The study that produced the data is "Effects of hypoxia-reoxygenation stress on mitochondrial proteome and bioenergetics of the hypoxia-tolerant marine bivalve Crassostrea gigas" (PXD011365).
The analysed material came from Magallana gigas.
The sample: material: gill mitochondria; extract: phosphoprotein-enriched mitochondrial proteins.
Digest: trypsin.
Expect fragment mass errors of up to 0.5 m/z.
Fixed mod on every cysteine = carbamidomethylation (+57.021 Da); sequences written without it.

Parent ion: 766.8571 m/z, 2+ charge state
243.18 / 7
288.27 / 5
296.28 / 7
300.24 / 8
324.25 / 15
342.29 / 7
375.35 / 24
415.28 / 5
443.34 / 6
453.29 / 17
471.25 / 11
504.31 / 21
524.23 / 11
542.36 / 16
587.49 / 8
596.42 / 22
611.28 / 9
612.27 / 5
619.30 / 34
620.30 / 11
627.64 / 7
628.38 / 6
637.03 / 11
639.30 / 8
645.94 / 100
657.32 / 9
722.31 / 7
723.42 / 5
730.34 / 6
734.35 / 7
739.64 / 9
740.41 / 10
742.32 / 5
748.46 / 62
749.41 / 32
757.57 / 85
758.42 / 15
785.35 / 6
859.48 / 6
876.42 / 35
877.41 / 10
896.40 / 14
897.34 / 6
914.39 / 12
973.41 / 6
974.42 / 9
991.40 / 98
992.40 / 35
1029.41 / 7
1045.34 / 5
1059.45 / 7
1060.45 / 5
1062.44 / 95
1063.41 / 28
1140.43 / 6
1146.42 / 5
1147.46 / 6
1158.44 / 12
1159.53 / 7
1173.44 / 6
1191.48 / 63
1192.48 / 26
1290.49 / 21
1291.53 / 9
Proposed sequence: EIVEADQEDESLR
Assignment confidence: 0.99
Also possible: none in contention
Chemical formula: C62H101N17O28; Calculated monoisotopic mass: 1531.7002 Da; Share of listed intensity explained: 88%; Measured neutral mass: 1531.700 Da; Residues whose order the peaks leave open: E1-I2, L12-R13
Interpreted peaks:
b2: 243.18
y2: 288.27
b3-H2O: 324.25
b3: 342.29
y3: 375.35
a4: 443.34
b4-H2O: 453.29
b4: 471.25
y4: 504.31
b5-H2O: 524.23
b5: 542.36
y10²⁺: 596.42
y5: 619.30
y5+i: 620.30
y11-H2O²⁺: 637.03
b6-H2O: 639.30
y11²⁺: 645.94
b6: 657.32
y6-H2O: 730.34
y6: 748.46
y6+i: 749.41
prec-H2O²⁺: 757.57
b7: 785.35
y7-NH3: 859.48
y7: 876.42
y7+i: 877.41
b8-H2O: 896.40
b8: 914.39
y8-H2O: 973.41
y8-NH3: 974.42
y8: 991.40
y8+i: 992.40
b9: 1029.41
y9-NH3: 1045.34
y9: 1062.44
y9+i: 1063.41
b10-H2O: 1140.43
b10: 1158.44
b10+i: 1159.53
y10-H2O: 1173.44
y10: 1191.48
y10+i: 1192.48
y11: 1290.49
y11+i: 1291.53